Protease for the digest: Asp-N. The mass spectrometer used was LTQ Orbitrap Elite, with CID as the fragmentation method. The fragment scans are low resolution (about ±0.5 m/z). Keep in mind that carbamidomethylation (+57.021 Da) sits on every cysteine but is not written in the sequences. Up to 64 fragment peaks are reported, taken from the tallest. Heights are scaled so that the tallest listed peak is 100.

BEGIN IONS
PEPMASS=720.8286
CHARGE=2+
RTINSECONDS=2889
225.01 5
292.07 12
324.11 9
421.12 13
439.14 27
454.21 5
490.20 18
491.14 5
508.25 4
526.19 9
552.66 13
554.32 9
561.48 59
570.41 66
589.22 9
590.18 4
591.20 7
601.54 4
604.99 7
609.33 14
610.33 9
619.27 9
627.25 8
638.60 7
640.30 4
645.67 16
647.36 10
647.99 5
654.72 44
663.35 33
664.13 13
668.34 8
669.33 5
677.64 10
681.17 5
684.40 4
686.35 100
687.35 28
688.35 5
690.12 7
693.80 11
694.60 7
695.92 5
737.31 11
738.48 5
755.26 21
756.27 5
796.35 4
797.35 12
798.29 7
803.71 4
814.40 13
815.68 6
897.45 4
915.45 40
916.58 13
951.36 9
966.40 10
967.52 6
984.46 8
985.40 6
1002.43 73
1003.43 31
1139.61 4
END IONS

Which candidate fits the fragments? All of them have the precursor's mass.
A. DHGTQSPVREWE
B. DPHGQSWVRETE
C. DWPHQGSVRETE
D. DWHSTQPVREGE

Chosen: D (DWHSTQPVREGE). Matched b and y ions stand at 6 for A, 3 for B, 6 for C and 17 for D.

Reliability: firm
Peak labels:
- b3-18, 421.12
- b3, 439.14
- y4, 490.20
- y4 iso1, 491.14
- b4-18, 508.25
- b4, 526.19
- b9^2, 554.32
- y10-18^2, 561.48
- y10^2, 570.41
- y5, 589.22
- y5 iso1, 590.18
- b5-18, 609.33
- b5, 627.25
- b11^2, 647.36
- y11^2, 663.35
- y6-18, 668.34
- y6, 686.35
- y6 iso1, 687.35
- b6-18, 737.31
- b6-18 iso1, 738.48
- b6, 755.26
- b6 iso1, 756.27
- y7-18, 796.35
- y7-17, 797.35
- y7-17 iso1, 798.29
- y7, 814.40
- y8-18, 897.45
- y8, 915.45
- y8 iso1, 916.58
- b8, 951.36
- y9-18, 984.46
- y9, 1002.43
- y9 iso1, 1003.43
- y10, 1139.61